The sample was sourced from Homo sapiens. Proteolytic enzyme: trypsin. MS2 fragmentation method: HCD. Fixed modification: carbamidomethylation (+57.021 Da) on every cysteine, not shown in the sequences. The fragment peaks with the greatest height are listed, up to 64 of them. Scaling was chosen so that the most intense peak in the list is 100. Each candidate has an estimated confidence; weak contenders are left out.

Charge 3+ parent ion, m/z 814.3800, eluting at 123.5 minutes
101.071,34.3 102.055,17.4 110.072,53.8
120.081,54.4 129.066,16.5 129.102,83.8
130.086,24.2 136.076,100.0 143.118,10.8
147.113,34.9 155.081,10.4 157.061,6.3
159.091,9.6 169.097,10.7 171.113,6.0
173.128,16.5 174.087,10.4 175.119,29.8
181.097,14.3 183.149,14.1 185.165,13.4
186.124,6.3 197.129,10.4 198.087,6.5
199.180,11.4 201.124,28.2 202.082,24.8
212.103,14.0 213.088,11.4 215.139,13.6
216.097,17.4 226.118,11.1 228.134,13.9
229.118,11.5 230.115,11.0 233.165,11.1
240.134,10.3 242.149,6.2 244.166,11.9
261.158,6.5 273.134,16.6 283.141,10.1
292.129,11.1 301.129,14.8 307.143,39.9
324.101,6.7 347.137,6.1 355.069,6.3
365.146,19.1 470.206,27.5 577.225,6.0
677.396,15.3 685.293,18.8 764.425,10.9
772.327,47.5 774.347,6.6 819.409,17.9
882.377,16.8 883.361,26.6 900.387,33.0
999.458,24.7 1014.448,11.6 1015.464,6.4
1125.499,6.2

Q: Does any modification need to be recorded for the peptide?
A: Modifications to report: none.

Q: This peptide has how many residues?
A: Residues: 20.

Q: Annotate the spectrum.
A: immonium Q at 101.07 | immonium E at 102.06 | y1-18 at 129.10 | y1-17 at 130.09 | immonium Y at 136.08 | y1 at 147.11 | a2 at 174.09 | b2 at 202.08 | y2 at 307.14 | b3-18 at 347.14 | b3 at 365.15 | y3 at 470.21 | b5-17 at 577.23 | y5 at 685.29 | y6 at 772.33 | y7-18 at 882.38 | y7-17 at 883.36 | y7 at 900.39 | y8 at 999.46 | b8 at 1014.45

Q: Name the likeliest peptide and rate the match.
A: NSYQTYKELDSLVQSSQYCK
Posterior probability: 99%
Also possible: n/a

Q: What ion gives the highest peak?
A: m/z 136.076: immonium Y, the immonium ion of tyrosine.

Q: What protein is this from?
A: Tetratricopeptide repeat protein 39A (TTC39A, Q5SRH9), residues 193 to 212.

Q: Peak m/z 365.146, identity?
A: m/z: 365.146 | Ion: b3 | Description: the first 3 residues (NSY), charge 1+

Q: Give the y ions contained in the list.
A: y1, y2, y3, y5, y6, y7 and y8.